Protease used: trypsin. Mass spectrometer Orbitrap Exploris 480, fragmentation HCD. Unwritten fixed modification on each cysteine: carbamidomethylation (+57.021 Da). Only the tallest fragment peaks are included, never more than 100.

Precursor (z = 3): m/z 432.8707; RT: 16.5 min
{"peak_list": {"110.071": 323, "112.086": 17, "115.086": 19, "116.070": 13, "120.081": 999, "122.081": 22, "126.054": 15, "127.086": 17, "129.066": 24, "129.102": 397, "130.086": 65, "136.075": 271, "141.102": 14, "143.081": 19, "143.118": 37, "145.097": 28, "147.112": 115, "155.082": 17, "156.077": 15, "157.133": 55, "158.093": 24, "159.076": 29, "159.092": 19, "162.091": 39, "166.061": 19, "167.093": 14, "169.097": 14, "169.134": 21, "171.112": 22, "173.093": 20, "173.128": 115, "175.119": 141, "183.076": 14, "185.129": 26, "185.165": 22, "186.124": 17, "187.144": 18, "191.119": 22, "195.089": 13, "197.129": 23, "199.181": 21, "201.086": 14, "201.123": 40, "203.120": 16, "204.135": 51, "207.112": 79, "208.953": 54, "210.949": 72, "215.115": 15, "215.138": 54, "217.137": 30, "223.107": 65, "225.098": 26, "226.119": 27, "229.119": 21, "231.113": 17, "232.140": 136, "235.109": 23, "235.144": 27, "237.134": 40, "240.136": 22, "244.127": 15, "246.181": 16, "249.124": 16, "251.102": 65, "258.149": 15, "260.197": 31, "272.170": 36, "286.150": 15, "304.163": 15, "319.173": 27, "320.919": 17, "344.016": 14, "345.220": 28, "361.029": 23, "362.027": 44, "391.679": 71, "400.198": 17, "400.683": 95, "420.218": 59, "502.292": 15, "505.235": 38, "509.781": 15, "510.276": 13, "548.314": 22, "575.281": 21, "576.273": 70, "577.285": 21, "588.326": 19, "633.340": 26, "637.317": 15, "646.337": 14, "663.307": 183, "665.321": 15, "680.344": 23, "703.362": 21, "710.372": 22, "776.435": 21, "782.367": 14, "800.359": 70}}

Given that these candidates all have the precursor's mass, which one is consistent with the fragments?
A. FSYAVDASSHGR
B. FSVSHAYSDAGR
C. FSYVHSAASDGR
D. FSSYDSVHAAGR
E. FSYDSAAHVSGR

Which one? C, FSYVHSAASDGR. Matching b and y ions: 3 for A, 4 for B, 8 for C, 3 for D and 4 for E.

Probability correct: 99%
Identified fragments:
110.07: Imm-H
112.09: Imm-R-NH3
115.09: internal AA-CO
120.08: Imm-F
136.08: Imm-Y
143.08: internal AA
158.09: y(1)-NH3
159.08: internal SA
175.12: y(1)
207.11: a(2)
215.12: y(2)-NH3
223.11: internal SY-CO
225.10: internal HS
232.14: y(2)
235.11: b(2)
237.13: internal VH
251.10: internal SY
391.68: y(8)-H2O 2+
400.20: internal YVH
400.68: y(8) 2+
505.24: y(5)
576.27: y(6)
663.31: y(7)
800.36: y(8)